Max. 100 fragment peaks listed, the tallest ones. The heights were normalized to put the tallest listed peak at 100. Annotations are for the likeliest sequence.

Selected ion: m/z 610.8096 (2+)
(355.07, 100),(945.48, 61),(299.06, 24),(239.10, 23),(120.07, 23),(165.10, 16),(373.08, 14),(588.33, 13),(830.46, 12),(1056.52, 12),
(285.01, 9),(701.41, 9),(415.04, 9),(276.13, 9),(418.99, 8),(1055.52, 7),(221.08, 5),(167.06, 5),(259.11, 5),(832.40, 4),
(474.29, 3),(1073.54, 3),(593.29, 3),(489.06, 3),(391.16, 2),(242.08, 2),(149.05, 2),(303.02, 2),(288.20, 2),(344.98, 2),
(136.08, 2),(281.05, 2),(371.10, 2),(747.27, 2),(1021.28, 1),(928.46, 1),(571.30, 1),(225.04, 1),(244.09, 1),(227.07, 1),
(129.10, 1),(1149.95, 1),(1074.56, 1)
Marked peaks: 259.11 [b2-NH3] | 276.13 [b2] | 288.20 [y2] | 391.16 [b3] | 474.29 [y3] | 571.30 [y4-NH3] | 588.33 [y4] | 701.41 [y5] | 830.46 [y6] | 928.46 [y7-NH3] | 945.48 [y7] | 1055.52 [y8-H2O] | 1056.52 [y8-NH3] | 1073.54 [y8]
Proposed sequence: FQDEINWRL (very high)
PTMs: none
Formula: C56H81N15O16
Matched intensity: 34%
Cleavages seen: 7 of 8
Organism: Homo sapiens
Residues whose order the peaks leave open: R8-L9

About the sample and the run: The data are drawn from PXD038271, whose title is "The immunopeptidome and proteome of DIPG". The sample is from Homo sapiens. Keep in mind that nobody digested this sample with a protease before measuring it.